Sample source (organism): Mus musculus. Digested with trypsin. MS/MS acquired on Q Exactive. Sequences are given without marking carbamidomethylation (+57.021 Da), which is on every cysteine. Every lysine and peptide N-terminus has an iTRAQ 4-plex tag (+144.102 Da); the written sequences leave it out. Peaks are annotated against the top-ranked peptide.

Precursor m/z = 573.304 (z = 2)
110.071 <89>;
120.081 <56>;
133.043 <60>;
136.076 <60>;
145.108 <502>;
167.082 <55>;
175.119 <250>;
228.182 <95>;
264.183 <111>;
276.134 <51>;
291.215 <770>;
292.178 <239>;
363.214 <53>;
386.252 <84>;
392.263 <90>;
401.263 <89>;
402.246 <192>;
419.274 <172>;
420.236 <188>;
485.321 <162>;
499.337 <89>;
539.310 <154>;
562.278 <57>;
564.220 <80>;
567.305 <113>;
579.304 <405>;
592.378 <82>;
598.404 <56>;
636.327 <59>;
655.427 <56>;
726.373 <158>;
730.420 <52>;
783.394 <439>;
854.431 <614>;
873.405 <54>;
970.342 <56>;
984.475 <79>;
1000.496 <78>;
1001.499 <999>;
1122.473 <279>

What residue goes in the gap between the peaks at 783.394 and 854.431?
Gap 71.037: alanine (A), residue mass 71.037.

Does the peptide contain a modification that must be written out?
No, none.

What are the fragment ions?
291.215 y1+ | 419.274 y2+ | 579.304 y3+ | 726.373 y4+ | 783.394 y5+ | 854.431 y6+ | 292.178 b1+ | 363.214 b2+ | 420.236 b3+ | 567.305 b4+ | 401.263 y2-H2O+ | 402.246 y2-NH3+ | 562.278 y3-NH3+ | 264.183 a1+ | 539.310 a4+ | 276.134 internal AGF | 120.081 imm(F) | 133.043 imm(C(cam)) | 145.108 whole tag

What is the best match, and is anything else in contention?
FAGFCQK (confident, 99%)